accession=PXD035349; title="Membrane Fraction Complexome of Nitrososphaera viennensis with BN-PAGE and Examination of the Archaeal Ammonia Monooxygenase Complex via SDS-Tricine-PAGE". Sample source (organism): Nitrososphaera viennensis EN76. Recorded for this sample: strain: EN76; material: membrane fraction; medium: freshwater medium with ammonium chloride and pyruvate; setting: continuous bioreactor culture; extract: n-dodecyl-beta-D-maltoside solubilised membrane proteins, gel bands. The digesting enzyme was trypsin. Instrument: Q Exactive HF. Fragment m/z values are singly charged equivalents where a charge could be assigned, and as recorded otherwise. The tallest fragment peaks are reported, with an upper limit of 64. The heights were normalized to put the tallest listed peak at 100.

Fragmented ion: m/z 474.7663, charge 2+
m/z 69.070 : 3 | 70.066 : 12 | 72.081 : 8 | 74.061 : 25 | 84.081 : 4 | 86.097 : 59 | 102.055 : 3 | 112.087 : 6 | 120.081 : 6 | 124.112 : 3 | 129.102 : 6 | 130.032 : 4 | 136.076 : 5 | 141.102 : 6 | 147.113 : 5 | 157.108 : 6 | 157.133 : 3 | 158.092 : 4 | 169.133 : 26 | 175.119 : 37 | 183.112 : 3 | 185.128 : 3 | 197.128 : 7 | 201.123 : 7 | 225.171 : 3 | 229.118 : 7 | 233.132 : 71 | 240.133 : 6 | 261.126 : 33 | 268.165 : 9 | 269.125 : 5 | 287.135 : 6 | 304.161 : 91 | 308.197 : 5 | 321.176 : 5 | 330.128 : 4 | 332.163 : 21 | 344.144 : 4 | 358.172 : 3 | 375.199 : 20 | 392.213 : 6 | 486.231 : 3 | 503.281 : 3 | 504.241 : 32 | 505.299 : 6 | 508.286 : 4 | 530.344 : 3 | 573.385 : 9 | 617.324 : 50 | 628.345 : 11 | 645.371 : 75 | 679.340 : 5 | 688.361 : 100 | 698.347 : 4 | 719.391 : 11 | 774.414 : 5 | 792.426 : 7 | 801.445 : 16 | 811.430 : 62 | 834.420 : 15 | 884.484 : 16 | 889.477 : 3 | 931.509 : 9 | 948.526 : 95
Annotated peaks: 948.526: precursor; 304.161: y(2); 645.371: b(5); 86.097: imm. L/I; 175.119: y(1); 628.345: b(5)-NH3; 792.426: y(6); 112.087: imm. R-NH3; 120.081: imm. F; 287.135: y(2)-NH3; 157.108: y(1)-H2O; 774.414: b(6); 679.340: y(5); 158.092: y(1)-NH3; 530.344: b(4); 102.055: imm. E
Likeliest peptide: RIFLDER
Conf.: 0.98
Close rivals: none found
Calculated mass: 947.5189 Da
Error: -0.9 ppm
Matched intensity: 38%
Cleavages seen: 5 of 6
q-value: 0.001
Protein: ABC uptake transporter, substrate-binding protein (NVIE_024150, A0A060HND3)
Termini: one end was not made by the enzyme